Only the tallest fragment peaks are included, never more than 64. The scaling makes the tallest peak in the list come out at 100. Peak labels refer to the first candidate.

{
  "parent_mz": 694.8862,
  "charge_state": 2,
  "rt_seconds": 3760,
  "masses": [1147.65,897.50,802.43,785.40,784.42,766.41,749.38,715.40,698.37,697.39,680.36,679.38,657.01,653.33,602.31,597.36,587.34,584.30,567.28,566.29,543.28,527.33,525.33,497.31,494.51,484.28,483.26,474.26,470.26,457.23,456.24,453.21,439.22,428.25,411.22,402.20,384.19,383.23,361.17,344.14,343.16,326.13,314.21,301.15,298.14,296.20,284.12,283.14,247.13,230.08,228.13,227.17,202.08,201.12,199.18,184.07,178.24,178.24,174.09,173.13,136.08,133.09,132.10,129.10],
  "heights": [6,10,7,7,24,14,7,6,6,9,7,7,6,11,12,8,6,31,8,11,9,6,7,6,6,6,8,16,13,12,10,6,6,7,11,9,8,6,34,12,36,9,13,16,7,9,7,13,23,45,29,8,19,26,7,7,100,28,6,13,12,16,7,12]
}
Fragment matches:
  132.10 y1 +L
  247.13 y2 +D
  361.17 y3 +N
  474.26 y4 +I
  587.34 y5 +I
  202.08 b2 +NS
  301.15 b3 +V
  402.20 b4 +T
  602.31 b6 +SL
  715.40 b7 +L
  802.43 b8 +S
  343.16 y3-18
  344.14 y3-17
  456.24 y4-18
  457.23 y4-17
  184.07 b2-18
  283.14 b3-18
  284.12 b3-17
  384.19 b4-18
  584.30 b6-18
  697.39 b7-18
  698.37 b7-17
  784.42 b8-18
  785.40 b8-17
  897.50 b9-18
  174.09 a2
  173.13 internal-VT-28
  199.18 internal-LL-28
  201.12 internal-VT
  227.17 internal-LL
  228.13 internal-IN
  230.08 internal-ND
  296.20 internal-SLL-18
  314.21 internal-SLL
  428.25 internal-SIIN
Possible identities:
* NSVTSLLSIINDL | firm, 99%
Molecular formula: C60H105N15O22; Calculated mass: 1387.7559 Da; Error: +1.4 ppm; Matched intensity: 59%; Backbone bonds with an ion: 10 of 12; Neutral mass: 1387.758 Da; Residues the ladder does not order: N1-S2, S5-L6

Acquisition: The sample was obtained from Homo sapiens. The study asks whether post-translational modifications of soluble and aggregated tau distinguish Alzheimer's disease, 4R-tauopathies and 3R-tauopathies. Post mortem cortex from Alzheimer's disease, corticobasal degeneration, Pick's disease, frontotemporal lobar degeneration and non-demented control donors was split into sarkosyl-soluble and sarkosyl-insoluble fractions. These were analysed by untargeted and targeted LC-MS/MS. Experimental condition: material: post mortem brain cortex. The digest was prepared with trypsin. Acquired on Orbitrap Fusion Lumos with HCD.